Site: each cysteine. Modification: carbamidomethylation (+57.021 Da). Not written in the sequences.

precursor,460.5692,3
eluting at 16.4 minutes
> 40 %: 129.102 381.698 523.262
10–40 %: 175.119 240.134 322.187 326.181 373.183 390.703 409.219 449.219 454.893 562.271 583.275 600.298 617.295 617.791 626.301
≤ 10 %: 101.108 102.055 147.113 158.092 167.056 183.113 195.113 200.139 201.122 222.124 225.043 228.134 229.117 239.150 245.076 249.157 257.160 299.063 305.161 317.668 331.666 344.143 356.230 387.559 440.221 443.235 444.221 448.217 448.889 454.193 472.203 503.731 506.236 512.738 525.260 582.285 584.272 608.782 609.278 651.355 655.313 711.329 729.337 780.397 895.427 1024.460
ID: KQVEDEKNSFR (prob. 0.99)
Error: +1.2 ppm; Observed mass: 1378.686 Da
Peaks accounted for: 101.11 = a1, 102.06 = imm E, 158.09 = y1-NH3, 175.12 = y1, 200.14 = int. QV-CO, 201.12 = int. VE-CO, 228.13 = int. QV, 229.12 = int. VE, 239.15 = b2-H2O, 240.13 = b2-NH3, 245.08 = int. ED, 257.16 = b2, 305.16 = y2-NH3, 317.67 = y5-NH3++, 322.19 = y2, 326.18 = y5++, 344.14 = int. VED, 356.23 = b3, 381.70 = y6-H2O++, 390.70 = y6++, 409.22 = y3, 448.22 = y7++, 454.89 = precursor-NH3+++, 472.20 = int. QVED, 503.73 = y8-H2O++, 506.24 = y4-NH3, 512.74 = y8++, 523.26 = y4, 562.27 = y9++, 582.29 = b5-H2O, 583.28 = b5-NH3, 600.30 = b5, 617.30 = y10-H2O++, 617.79 = y10-NH3++, 626.30 = y10++, 651.36 = y5, 711.33 = b6-H2O, 729.34 = b6, 780.40 = y6, 895.43 = y7, 1024.46 = y8

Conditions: Sample origin: Homo sapiens. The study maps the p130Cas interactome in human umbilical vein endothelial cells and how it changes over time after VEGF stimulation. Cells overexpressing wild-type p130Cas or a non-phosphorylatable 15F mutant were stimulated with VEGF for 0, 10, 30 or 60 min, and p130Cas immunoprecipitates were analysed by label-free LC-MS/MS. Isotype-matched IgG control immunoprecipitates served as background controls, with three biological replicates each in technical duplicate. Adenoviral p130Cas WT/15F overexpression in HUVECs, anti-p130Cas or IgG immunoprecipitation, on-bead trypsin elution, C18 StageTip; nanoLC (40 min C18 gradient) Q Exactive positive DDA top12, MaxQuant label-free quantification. Experimental condition: strain: HUVEC; material: endothelial cell lysate immunoprecipitate; genotype: p130Cas 15F mutant overexpression; treatment: VEGF; time: 10 min; extract: p130Cas IP; method: nanoLC-MS/MS Q Exactive, label-free DDA. Ion dissociation was performed by HCD.